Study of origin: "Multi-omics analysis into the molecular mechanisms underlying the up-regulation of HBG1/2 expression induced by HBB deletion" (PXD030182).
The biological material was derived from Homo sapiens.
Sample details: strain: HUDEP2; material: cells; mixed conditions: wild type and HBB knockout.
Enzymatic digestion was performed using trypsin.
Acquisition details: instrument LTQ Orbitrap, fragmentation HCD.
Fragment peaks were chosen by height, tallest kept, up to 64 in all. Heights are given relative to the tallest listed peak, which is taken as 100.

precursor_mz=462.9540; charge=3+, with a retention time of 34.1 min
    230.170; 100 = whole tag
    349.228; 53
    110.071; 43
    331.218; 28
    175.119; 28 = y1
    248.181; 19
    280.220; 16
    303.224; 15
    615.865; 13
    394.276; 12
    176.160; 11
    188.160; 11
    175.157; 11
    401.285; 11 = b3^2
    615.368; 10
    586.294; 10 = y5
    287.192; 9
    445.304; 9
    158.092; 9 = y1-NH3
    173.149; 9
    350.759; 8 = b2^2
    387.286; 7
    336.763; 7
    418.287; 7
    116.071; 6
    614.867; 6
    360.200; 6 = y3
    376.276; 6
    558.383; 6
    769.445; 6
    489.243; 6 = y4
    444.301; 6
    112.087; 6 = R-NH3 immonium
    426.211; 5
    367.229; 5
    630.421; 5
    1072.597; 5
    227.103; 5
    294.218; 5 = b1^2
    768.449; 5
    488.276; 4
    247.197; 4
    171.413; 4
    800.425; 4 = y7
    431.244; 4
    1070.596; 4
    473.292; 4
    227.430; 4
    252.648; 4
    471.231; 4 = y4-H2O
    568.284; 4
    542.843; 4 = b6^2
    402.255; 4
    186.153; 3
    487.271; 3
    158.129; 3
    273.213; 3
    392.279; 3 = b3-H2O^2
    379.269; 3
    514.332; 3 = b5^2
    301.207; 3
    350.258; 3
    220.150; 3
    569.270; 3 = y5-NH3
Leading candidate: [TMT6plex]-K[TMT6plex]LTPQ[Deamidated]GQR - confident
Intensity explained: 33% | Backbone bonds with an ion: 7 of 7 | Protein match: Small ribosomal subunit protein eS19 (RPS19, P39019) | Species: Homo sapiens | Observed mass: 1385.840 Da